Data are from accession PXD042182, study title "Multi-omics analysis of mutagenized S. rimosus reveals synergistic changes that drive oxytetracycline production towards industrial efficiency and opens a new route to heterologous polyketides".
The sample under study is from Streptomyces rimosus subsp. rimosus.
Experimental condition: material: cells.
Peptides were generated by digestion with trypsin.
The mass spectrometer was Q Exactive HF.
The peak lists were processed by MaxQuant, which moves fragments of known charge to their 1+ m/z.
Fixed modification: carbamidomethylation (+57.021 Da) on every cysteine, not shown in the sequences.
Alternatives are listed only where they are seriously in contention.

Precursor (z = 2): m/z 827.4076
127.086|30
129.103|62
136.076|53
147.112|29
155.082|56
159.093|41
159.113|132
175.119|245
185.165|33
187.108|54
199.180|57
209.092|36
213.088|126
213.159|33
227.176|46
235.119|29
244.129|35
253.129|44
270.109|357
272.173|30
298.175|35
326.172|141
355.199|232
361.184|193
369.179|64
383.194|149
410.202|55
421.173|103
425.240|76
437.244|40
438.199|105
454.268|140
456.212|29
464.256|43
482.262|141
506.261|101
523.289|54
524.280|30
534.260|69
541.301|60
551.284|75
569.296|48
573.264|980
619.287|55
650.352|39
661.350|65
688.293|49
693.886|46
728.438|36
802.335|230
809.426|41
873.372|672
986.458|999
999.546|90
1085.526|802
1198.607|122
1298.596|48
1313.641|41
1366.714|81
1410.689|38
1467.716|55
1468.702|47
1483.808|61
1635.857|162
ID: SVGPDIVIANDPDADR - 0.99
Mods: none
Elemental formula: C69H112N20O27
Monoisotopic mass: 1652.8006 Da
Error: +0.0 ppm
Intensity explained: 74%
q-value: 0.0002
From protein: Phosphomannomutase (SRIMR7_14780, A0ABY3Z1I0)
Protein positions: 287-302
Organism: Streptomyces rimosus
Observed mass: 1652.801 Da
Residues whose order the peaks leave open: S1-V2, P12-D13, A14-D15
Assignments: y1 175.119 | y3 361.184 | y5 573.264 | y6 688.293 | y7 802.335 | y8 873.372 | y9 986.458 | y10 1085.526 | y11 1198.607 | y12 1313.641 | y13 1410.689 | y14 1467.716 | b2 187.108 | b3 244.129 | b5 456.212 | b6 569.296 | y10-H2O 2+ 534.260 | b5-H2O 438.199 | b6-H2O 551.284 | b7-H2O 650.352 | a2 159.113 | a6 541.301 | int GP-CO 127.086 | int GP 155.082 | int IV-CO 185.165 | int PD 213.088 | int IV 213.159 | int GPD 270.109 | int PDI 326.172 | int VGPD 369.179 | int GPDI 383.194 | int PDIV 425.240